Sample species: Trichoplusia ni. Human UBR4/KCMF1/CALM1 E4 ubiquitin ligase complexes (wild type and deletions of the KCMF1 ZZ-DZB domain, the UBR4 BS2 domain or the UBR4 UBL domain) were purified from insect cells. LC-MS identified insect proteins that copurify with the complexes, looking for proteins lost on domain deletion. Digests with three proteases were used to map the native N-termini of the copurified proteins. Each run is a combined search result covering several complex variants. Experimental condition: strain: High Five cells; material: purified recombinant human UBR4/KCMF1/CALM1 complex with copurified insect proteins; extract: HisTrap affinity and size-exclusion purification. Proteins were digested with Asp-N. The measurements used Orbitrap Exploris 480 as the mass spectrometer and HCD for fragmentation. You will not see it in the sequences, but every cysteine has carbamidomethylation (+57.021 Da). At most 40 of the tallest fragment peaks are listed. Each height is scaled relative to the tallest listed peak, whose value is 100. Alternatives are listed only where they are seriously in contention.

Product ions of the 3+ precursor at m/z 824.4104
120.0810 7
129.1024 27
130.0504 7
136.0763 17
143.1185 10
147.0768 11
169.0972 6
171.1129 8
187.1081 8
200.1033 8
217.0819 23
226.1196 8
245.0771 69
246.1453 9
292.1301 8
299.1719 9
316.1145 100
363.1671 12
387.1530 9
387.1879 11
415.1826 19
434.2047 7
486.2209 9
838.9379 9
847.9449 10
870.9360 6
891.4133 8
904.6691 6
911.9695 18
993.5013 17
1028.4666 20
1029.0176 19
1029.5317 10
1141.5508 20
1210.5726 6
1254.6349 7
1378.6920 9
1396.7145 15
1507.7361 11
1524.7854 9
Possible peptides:
  DEAVAYGAAVQAAILHGDKSEEVQ, 0.99
Mods: none | Elemental formula: C106H167N29O39 | Calculated mass: 2470.1976 Da | Error: +4.8 ppm | Precursor neutral mass: 2470.209 Da
What each peak is:
| m/z | ion |
|---|---|
| 147.0768 | y1+ |
| 246.1453 | y2+ |
| 891.4133 | y8+ |
| 1028.4666 | y9+ |
| 1141.5508 | y10+ |
| 1254.6349 | y11+ |
| 1396.7145 | y13+ |
| 847.9449 | y16++ |
| 911.9695 | y18++ |
| 993.5013 | y19++ |
| 1029.0176 | y20++ |
| 245.0771 | b2+ |
| 316.1145 | b3+ |
| 415.1826 | b4+ |
| 486.2209 | b5+ |
| 130.0504 | y1-NH3+ |
| 1378.6920 | y13-H2O+ |
| 1507.7361 | y14-NH3+ |
| 838.9379 | y16-H2O++ |
| 217.0819 | a2+ |
| 387.1879 | a4+ |
| 143.1185 | internal AV-CO |
| 171.1129 | internal AV |
| 200.1033 | internal QA |
| 292.1301 | internal AYG |
| 299.1719 | internal AVQ |
| 363.1671 | internal AYGA |
| 136.0763 | imm. Y |